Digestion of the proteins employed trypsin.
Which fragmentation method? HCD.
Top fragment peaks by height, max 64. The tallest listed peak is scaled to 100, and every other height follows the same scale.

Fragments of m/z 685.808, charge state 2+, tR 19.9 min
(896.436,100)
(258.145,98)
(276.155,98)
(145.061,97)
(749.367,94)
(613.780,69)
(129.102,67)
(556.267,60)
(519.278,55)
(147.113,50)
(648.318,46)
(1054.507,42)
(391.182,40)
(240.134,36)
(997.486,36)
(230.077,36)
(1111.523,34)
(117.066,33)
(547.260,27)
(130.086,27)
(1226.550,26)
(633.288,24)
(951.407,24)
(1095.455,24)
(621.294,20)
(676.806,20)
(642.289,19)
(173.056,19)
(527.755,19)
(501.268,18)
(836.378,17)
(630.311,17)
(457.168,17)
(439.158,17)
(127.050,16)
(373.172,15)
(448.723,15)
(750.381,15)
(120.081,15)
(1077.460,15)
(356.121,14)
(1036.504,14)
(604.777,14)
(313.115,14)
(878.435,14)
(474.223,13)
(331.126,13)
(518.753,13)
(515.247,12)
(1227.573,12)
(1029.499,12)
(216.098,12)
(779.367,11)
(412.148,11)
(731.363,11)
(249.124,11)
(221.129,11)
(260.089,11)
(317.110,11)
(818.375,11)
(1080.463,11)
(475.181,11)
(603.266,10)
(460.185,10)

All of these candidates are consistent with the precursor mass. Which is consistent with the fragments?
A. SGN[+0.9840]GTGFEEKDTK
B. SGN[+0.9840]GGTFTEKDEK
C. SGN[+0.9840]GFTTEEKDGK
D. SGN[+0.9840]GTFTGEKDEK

Which one? B, SGN[+0.9840]GGTFTEKDEK.

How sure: 99%
Assigned peaks: 147.113 (y_1 +K), 276.155 (y_2 +E), 391.182 (y_3 +D), 519.278 (y_4 +K), 648.318 (y_5 +E), 749.367 (y_6 +T), 896.436 (y_7 +F), 448.723 (y_7^2), 997.486 (y_8 +T), 1054.507 (y_9 +G), 527.755 (y_9^2), 1111.523 (y_10 +G), 556.267 (y_10^2), 1226.550 (y_11 +N[+0.9840]), 613.780 (y_11^2), 642.289 (y_12^2 +G), 145.061 (b_2 +SG), 260.089 (b_3 +N[+0.9840]), 317.110 (b_4 +G), 475.181 (b_6 +GT), 1095.455 (b_11), 129.102 (y_1-H2O), 130.086 (y_1-NH3), 258.145 (y_2-H2O), 373.172 (y_3-H2O), 501.268 (y_4-H2O), 630.311 (y_5-H2O), 731.363 (y_6-H2O), 878.435 (y_7-H2O), 1036.504 (y_9-H2O), 518.753 (y_9-H2O^2), 547.260 (y_10-H2O^2), 604.777 (y_11-H2O^2), 633.288 (y_12-H2O^2), 127.050 (b_2-H2O), 356.121 (b_5-H2O), 457.168 (b_6-H2O), 1077.460 (b_11-H2O), 117.066 (a_2), 676.806 (prec-H2O^2), 173.056 (int GN[+0.9840]), 216.098 (int GGT), 221.129 (int TF-CO), 230.077 (int GN[+0.9840]G), 249.124 (int TF), 331.126 (int N[+0.9840]GGT), 474.223 (int TEKD), 120.081 (imm F)